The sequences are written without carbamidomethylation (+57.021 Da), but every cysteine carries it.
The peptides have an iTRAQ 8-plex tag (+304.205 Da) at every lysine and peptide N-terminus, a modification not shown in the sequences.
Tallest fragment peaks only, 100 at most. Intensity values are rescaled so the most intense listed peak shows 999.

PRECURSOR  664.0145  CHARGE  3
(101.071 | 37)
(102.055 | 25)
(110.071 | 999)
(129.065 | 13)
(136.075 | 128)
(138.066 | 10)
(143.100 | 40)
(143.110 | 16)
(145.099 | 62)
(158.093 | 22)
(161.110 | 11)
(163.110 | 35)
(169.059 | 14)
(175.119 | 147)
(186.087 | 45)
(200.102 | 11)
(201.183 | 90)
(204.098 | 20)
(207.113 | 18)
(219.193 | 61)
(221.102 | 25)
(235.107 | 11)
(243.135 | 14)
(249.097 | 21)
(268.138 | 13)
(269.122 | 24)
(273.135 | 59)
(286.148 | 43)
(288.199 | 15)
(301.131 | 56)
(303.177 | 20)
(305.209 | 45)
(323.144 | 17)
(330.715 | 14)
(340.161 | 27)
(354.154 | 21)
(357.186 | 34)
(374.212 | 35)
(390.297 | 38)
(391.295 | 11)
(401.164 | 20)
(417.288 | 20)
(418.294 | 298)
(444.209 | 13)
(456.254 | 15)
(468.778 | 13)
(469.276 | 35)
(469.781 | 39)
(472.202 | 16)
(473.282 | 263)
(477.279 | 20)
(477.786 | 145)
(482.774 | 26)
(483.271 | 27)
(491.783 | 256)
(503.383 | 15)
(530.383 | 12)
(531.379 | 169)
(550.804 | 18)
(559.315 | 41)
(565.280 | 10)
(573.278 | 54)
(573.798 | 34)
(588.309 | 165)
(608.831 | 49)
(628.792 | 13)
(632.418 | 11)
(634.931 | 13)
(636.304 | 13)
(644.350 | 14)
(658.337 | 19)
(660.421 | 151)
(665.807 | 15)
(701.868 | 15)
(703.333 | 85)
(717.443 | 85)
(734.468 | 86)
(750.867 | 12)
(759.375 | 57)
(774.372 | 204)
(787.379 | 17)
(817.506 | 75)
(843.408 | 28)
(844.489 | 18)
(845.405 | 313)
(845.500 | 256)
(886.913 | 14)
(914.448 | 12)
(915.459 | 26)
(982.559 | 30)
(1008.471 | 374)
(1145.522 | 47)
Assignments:
y1 175.119
y2 303.177
y3 374.212
y4 473.282
y5 588.309
y6 703.333
y7 774.372
y8 845.405
y9 1008.471
y10 1145.522
y12^2 665.807
y12^3 444.209
b1 418.294
b2 531.379
b3 660.421
b4 717.443
b5 845.500
b6 982.559
b6^2 491.783
b8^2 608.831
b9^2 644.350
b10^2 701.868
b11^2 759.375
y1-NH3 158.093
y2-NH3 286.148
y3-NH3 357.186
y4-NH3 456.254
y11-NH3^2 628.792
b6-H2O^2 482.774
b6-NH3^2 483.271
b11-NH3^2 750.867
a1 390.297
a2 503.383
a3 632.418
a5 817.506
precursor-NH3^3 658.337
GQ internal 186.087
AQ internal 200.102
YA-CO internal 207.113
YA internal 235.107
IE internal 243.135
HY-CO internal 273.135
HY internal 301.131
GQH internal 323.144
ADDV internal 401.164
Q immonium 101.071
E immonium 102.055
H immonium 110.071
Y immonium 136.075
whole tag 305.209
Rank 1: LIEGQHYAADDVAQR [99%]
Mods: only the fixed ones; Formula: C79[13C]7H136N25[15N]O28; Error: -0.3 ppm; Intensity explained: 80%; Protein match: Spectrin alpha chain (C7M84_018870, A0A3R7LUE4); Neutral mass: 1989.022 Da

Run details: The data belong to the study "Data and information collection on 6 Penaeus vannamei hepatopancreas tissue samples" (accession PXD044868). Material from Penaeus vannamei was analysed. The sample: material: hepatopancreas; treatment: white spot syndrome virus infection; time: 12 h post infection. Protein digestion was performed with trypsin. The measurements were made on Q Exactive HF.